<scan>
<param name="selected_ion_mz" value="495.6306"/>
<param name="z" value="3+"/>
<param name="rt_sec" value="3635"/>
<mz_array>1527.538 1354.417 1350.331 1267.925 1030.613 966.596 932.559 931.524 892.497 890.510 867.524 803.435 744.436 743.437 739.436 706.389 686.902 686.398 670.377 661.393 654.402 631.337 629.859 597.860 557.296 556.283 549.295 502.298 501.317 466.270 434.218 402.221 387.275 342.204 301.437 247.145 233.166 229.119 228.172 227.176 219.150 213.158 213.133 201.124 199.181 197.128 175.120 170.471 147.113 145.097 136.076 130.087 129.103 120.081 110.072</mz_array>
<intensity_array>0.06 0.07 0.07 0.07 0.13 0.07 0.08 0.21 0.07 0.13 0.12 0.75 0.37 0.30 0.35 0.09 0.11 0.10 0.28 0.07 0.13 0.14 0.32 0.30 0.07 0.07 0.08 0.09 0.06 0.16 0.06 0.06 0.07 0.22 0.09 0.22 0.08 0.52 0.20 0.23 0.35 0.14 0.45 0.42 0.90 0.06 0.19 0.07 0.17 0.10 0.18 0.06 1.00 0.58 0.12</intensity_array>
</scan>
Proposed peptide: LLDIVKPEIM[+15.9949]GLK
Assignment confidence: very high
Alternative assignments: nothing close
Modifications: oxidation on M10 | Chemical formula: C68H121N15O19S | Calculated monoisotopic mass: 1483.8684 Da | Bond coverage: 8 of 12 | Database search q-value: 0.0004 | Protein match: Proteasome activator complex subunit 2 (psme2, Q9PUC4) | Species: Danio rerio | Neutral mass: 1483.870 Da
Peak identities: 129.103 = y1-H2O | 130.087 = y1-NH3 | 147.113 = y1 | 199.181 = a2 | 227.176 = b2 | 342.204 = b3 | 402.221 = y7(2+) | 466.270 = y8(2+) | 597.860 = y11-CH4SO(2+) | 629.859 = y11(2+) | 654.402 = y12-CH4SO(2+) | 686.398 = y12(2+) | 686.902 = y12(2+) M+1 | 706.389 = y6 | 739.436 = y7-CH4SO | 803.435 = y7 | 931.524 = y8 | 966.596 = y9-CH4SO | 1030.613 = y9

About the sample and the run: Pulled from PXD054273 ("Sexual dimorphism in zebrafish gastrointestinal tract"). The sample is from Danio rerio. Sample details: material: gastrointestinal tract. The digesting enzyme was trypsin. Data were collected with HCD fragmentation on Q Exactive HF.